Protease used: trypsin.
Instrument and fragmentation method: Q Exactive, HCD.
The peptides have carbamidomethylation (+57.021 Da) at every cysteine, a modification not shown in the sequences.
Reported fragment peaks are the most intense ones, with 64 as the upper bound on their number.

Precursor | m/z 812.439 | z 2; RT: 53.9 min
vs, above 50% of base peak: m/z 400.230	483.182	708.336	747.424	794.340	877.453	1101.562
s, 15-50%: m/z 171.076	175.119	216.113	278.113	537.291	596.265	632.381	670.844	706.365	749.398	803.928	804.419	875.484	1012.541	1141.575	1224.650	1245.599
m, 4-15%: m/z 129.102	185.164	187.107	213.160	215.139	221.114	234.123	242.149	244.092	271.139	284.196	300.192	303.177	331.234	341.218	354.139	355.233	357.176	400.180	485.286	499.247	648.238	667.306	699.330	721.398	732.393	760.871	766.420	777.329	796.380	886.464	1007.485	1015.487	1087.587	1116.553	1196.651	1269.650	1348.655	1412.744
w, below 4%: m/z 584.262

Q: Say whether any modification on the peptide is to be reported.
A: No, nothing to report.

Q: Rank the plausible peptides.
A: LVAAQEHQPLHPQR
Conf.: 0.99
Lower-ranked matches: none

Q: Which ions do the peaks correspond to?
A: 175.12 -> y1, 185.16 -> a2, 213.16 -> b2, 242.15 -> int VAA, 271.14 -> int AAQ, 284.20 -> b3, 303.18 -> y2, 355.23 -> b4, 400.18 -> int AAQE, 400.23 -> y3, 537.29 -> y4, 670.84 -> y11++, 706.37 -> y12++, 721.40 -> a7, 747.42 -> y6, 749.40 -> b7, 803.93 -> precursor-NH3++, 875.48 -> y7, 877.45 -> b8, 1012.54 -> y8, 1087.59 -> b10, 1141.58 -> y9, 1196.65 -> a11, 1224.65 -> b11, 1269.65 -> y10

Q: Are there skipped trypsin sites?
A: Missed cleavages: none.

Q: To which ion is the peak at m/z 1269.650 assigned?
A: m/z 1269.650 is assigned as y10, that is, the last 10 residues (QEHQPLHPQR), charge 1+.